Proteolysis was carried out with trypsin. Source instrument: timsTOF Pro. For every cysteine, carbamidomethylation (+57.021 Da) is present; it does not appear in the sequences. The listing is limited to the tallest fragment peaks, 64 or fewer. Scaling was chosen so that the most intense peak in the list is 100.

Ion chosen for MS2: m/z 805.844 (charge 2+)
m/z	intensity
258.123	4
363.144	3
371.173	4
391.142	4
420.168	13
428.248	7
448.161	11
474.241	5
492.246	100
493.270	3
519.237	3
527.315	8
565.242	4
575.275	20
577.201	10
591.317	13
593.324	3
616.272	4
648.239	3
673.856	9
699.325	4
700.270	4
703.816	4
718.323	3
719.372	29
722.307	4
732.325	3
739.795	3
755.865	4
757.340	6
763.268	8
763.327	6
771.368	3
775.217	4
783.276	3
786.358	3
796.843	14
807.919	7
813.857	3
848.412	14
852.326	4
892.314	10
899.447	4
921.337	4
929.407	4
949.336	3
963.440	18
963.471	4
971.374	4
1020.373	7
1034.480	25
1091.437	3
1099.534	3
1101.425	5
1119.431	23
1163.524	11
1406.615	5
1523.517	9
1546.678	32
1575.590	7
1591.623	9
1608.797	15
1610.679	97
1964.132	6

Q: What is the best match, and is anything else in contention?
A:
#1 GM(+15.99)GWEADEGAVPM(+15.99)TK (0.99)

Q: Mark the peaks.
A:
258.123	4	none
363.144	3	none
371.173	4	none
391.142	4	internal M(+15.99)GW
420.168	13	a4+
428.248	7	y4-CH4SO+
448.161	11	b4+
474.241	5	y4-H2O+
492.246	100	y4+
493.270	3	none
519.237	3	none
527.315	8	y5-CH4SO+
565.242	4	none
575.275	20	none
577.201	10	b5+
591.317	13	y5+
593.324	3	none
616.272	4	none
648.239	3	b6+
673.856	9	none
699.325	4	none
700.270	4	none
703.816	4	y13++
718.323	3	none
719.372	29	y7+
722.307	4	none
732.325	3	none
739.795	3	none
755.865	4	none
757.340	6	none
763.268	8	b7+
763.327	6	none
771.368	3	none
775.217	4	none
783.276	3	none
786.358	3	none
796.843	14	precursor-H2O++
807.919	7	none
813.857	3	none
848.412	14	y8+
852.326	4	none
892.314	10	b8+
899.447	4	y9-CH4SO+
921.337	4	a9+
929.407	4	none
949.336	3	b9+
963.440	18	y9+
963.471	4	none
971.374	4	none
1020.373	7	b10+
1034.480	25	y10+
1091.437	3	a11+
1099.534	3	none
1101.425	5	b11-H2O+
1119.431	23	b11+
1163.524	11	y11+
1406.615	5	y13+
1523.517	9	none
1546.678	32	none
1575.590	7	none
1591.623	9	none
1608.797	15	none
1610.679	97	precursor+
1964.132	6	none

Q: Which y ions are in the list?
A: y4, y5, y7, y8, y9, y10, y11 and y13.

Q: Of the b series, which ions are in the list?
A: b4, b5, b6, b7, b8, b9, b10 and b11.

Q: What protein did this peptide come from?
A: Ig-like domain-containing protein (A0A8C2F9K4, Cyprinus carpio), residues 42 to 56; the same sequence is also encoded elsewhere (other genes: 2).

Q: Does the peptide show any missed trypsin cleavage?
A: None were missed.